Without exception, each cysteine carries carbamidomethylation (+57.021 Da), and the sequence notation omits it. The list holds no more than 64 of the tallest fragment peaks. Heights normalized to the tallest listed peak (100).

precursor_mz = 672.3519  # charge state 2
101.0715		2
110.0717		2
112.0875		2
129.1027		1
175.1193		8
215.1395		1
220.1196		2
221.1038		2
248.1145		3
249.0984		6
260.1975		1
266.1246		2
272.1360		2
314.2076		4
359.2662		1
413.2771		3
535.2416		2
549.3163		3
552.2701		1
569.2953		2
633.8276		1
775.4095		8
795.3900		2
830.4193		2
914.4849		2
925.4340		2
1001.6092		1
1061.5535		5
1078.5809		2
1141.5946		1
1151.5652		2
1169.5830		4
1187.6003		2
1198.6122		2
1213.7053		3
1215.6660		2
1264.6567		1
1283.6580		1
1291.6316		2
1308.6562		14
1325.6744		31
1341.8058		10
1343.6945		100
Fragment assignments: 101.0715: a1 | 110.0717: imm. H | 112.0875: imm. R-NH3 | 175.1193: y1 | 248.1145: b2-H2O | 249.0984: b2-NH3 | 266.1246: b2 | 272.1360: y2-NH3 | 549.3163: y4 | 552.2701: b4-NH3 | 569.2953: b4 | 775.4095: y6 | 795.3900: b6 | 914.4849: y7-NH3 | 925.4340: b7-NH3 | 1061.5535: y8-NH3 | 1078.5809: y8 | 1141.5946: a9 | 1151.5652: b9-H2O | 1169.5830: b9 | 1198.6122: y9-NH3 | 1343.6945: precursor
Likeliest peptide: QHFRPEFLNR [90%]
Mods: none
Elemental formula: C61H90N20O15
Theoretical neutral mass: 1342.6895 Da
Error: -0.2 ppm
Share of listed intensity explained: 65%
Cleavages seen: 4 of 9
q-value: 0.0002
Observed mass: 1342.689 Da
Order taken from the database: Q1-H2, F3-R4, P5-E6, F7-N9

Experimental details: Derived from Streptomyces rimosus subsp. rimosus. Experimental condition: material: cells. Digestion was done with trypsin. MS/MS acquired on Q Exactive HF. Where isotope peaks gave a fragment's charge, it was converted to its singly charged m/z.